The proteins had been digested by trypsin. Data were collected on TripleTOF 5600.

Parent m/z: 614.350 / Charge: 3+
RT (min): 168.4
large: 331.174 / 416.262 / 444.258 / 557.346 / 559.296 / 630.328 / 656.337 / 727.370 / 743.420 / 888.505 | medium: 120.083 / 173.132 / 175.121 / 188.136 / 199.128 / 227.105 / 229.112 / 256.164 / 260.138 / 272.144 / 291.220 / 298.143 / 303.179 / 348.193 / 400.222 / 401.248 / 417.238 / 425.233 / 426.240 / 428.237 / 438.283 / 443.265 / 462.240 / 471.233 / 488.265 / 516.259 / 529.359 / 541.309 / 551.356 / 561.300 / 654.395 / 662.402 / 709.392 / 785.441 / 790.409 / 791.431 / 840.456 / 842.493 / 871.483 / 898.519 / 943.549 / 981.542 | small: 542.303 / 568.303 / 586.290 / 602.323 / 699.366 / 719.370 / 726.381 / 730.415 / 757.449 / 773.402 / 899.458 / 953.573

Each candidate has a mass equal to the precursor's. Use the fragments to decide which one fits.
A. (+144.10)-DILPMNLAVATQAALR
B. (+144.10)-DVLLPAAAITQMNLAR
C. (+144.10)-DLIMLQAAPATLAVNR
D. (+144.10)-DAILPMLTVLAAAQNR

D
b and y ions matched in the spectrum: 3 for A, 2 for B, 3 for C and 14 for D.

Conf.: 99%
Labelled peaks: y1 at 175.12; b1 at 260.14; a2 at 303.18; b2 at 331.17; a3 at 416.26; b3-H2O at 426.24; b3 at 444.26; y4-NH3 at 471.23; y4 at 488.27; internal-PMLTV at 542.30; b4 at 557.35; y5 at 559.30; y6 at 630.33; b5 at 654.40; y7-NH3 at 726.38; y7 at 743.42; a6 at 757.45; b6 at 785.44; y8 at 842.49; b7 at 898.52; y9 at 943.55; b8-H2O at 981.54